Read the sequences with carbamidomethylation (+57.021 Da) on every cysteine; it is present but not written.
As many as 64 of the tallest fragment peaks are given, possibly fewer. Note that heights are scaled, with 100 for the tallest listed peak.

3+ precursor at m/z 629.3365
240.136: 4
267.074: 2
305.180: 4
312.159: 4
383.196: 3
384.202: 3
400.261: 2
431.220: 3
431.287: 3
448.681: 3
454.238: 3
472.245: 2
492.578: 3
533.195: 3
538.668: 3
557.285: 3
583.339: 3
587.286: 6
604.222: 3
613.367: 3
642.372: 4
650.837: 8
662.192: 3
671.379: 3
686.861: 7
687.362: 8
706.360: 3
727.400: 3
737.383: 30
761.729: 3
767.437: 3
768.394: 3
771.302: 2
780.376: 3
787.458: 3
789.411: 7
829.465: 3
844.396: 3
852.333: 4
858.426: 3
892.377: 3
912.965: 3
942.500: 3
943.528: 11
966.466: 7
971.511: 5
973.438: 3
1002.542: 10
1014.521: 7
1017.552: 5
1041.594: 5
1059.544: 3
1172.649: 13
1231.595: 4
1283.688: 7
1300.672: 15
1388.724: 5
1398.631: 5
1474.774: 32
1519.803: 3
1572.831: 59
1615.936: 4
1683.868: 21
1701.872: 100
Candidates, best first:
1. AIEVTAEGIGRDASDLLR [0.65]
Assignments:
1701.872 → y16
1572.831 → y15
737.383 → y14++
1683.868 → y16-H2O
1172.649 → y11
1002.542 → y9
687.362 → y13++ isotope
789.411 → y7
686.861 → y13++

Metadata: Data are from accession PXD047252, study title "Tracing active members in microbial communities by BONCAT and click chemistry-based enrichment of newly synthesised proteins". The study covers Saccharomyces cerevisiae and Escherichia coli str. K-12 substr. W3110. Sample conditions: extract: newly synthesised protein eluate (amino acid-blocked streptavidin beads). Proteolytic enzyme: trypsin. MS used: Bruker Daltonics timsTOF series.